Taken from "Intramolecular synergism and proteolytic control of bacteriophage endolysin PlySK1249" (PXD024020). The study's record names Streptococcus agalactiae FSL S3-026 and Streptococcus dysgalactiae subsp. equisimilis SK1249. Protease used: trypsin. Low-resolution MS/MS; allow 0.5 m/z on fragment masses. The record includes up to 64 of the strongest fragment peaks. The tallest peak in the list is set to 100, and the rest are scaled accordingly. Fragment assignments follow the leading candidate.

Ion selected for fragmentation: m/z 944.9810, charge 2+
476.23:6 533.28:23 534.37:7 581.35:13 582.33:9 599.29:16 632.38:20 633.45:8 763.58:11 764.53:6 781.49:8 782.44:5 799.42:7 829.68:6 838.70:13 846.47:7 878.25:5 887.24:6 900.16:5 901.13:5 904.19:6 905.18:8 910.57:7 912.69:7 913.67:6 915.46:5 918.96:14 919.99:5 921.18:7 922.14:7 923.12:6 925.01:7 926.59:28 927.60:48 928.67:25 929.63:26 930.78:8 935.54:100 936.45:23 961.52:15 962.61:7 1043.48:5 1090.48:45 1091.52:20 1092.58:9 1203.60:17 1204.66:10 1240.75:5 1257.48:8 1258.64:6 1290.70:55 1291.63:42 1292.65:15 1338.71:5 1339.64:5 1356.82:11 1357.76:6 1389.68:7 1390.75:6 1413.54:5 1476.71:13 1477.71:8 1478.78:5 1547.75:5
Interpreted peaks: 476.23 y4; 533.28 y5 +G; 632.38 y6 +V; 846.47 y8 +DV; 961.52 y9 +D; 1090.48 y10 +E; 1203.60 y11 +I; 1290.70 y12 +S; 1389.68 y13 +V; 1476.71 y14 +S; 1547.75 y15 +A; 838.70 y16 2+ +Q; 599.29 b6; 799.42 b8 +SI; 1043.48 b10 +ED; 1257.48 b12 +DV; 1356.82 b13 +V; 581.35 b6-H2O; 781.49 b8-H2O; 910.57 b9-H2O; 1338.71 b13-H2O; 935.54 parent-H2O 2+; 534.37 y5 iso1; 633.45 y6 iso1; 962.61 y9 iso1; 1091.52 y10 iso1; 1204.66 y11 iso1; 1258.64 b12 iso1; 1291.63 y12 iso1; 1357.76 b13 iso1; 1390.75 y13 iso1; 1477.71 y14 iso1
First choice: VNQASVSIEDDVVGSIEK
Reliability: very high
Not ruled out: none close
PTMs: none | Theoretical neutral mass: 1887.9426 Da | Precursor mass error: +2.6 ppm | Matched intensity: 61% | Bond coverage: 12 of 17 | Residues the ladder does not order: V1-N2, D11-V12, S15-K18